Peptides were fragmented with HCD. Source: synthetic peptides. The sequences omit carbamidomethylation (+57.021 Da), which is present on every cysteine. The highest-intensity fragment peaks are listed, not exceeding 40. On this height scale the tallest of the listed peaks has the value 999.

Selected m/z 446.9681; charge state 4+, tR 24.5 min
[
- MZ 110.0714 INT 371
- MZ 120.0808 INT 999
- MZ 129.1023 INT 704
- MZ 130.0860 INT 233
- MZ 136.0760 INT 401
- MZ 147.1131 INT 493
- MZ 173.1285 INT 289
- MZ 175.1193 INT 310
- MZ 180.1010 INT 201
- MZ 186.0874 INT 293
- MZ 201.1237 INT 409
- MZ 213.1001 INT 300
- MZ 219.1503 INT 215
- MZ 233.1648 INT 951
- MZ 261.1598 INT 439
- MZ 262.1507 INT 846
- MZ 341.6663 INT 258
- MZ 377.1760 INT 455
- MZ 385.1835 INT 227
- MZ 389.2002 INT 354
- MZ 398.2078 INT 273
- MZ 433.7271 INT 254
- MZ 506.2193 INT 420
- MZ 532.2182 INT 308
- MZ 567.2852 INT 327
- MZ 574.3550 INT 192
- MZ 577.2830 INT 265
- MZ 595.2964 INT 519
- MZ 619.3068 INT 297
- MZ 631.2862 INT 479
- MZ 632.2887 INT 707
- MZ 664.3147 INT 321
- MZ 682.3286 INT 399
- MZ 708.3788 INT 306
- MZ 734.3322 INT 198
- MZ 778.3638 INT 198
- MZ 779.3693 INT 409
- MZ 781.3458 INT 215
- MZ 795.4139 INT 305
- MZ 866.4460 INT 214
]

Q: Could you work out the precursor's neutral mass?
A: Taking the proton mass 1.00728 off the m/z and then multiplying by 4 gives 1783.843 Da.

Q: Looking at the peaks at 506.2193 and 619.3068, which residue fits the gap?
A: The distance between the peaks is 113.0875, which fits the residue mass of leucine or isoleucine (L/I), 113.0841.

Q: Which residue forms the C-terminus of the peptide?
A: R, arginine.

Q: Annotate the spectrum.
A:
  175.1193 y1
  262.1507 y2
  377.1760 y3
  506.2193 y4
  619.3068 y5
  734.3322 y6
  595.2964 b5
  682.3286 b6
  341.6663 b6 2+
  795.4139 b7
  398.2078 b7 2+
  866.4460 b8
  433.7271 b8 2+
  577.2830 b5-H2O
  664.3147 b6-H2O
  389.2002 b7-H2O 2+
  110.0714 H immonium

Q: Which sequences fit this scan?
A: RHSDVSLANADLEDSR
Assignment confidence: very high